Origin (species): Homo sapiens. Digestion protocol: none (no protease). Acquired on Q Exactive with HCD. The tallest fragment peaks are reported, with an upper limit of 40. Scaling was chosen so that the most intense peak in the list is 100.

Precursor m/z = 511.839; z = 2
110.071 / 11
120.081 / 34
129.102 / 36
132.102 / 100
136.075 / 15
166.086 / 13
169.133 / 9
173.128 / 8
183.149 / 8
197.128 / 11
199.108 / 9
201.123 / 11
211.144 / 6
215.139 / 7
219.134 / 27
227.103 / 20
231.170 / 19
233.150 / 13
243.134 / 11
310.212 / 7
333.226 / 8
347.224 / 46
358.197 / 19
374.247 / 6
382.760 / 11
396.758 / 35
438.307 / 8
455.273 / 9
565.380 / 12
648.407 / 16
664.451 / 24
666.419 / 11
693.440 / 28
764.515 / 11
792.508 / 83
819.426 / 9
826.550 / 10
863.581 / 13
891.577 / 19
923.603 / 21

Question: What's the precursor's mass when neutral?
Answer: Neutral mass = 2 × (m/z − 1.00728) = 1021.663 Da.

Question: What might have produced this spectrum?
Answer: VPIRVVQVL
Match confidence: 99%

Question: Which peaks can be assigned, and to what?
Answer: y1+ = 132.102 | b7+ = 792.508 | b7++ = 396.758 | internal PIRVVQ = 693.440 | b6+ = 664.451 | y8+ = 923.603 | y2+ = 231.170 | b8+ = 891.577 | a8+ = 863.581 | b5+ = 565.380 | b2+ = 197.128 | a7+ = 764.515 | y7+ = 826.550 | a2+ = 169.133 | internal PI-CO = 183.149 | b3+ = 310.212 | internal PI = 211.144

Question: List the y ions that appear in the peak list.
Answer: y1, y2, y7 and y8.

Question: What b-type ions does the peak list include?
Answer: b2, b3, b5, b6, b7 and b8.